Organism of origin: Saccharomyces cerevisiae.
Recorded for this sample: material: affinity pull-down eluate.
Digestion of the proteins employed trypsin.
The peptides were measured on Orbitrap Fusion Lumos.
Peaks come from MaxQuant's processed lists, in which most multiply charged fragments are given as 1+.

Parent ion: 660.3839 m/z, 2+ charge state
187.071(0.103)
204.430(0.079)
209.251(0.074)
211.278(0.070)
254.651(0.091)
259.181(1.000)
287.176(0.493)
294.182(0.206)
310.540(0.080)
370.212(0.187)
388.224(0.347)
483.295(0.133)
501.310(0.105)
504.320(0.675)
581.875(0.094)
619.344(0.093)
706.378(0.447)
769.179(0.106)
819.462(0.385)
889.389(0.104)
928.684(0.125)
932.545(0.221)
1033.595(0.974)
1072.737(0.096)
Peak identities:
294.182 → y2 +FK
504.320 → y4 +PI
619.344 → y5 +D
706.378 → y6 +S
819.462 → y7 +I
932.545 → y8 +L
1033.595 → y9 +T
287.176 → b2 +[Delta:H(2)C(2)]-LF
388.224 → b3 +T
501.310 → b4 +L
370.212 → b3-H2O
483.295 → b4-H2O
259.181 → a2
Peptide matches:
1) [Delta:H(2)C(2)]-LFTLISDPIFK | 0.80
Measured neutral mass: 1318.753 Da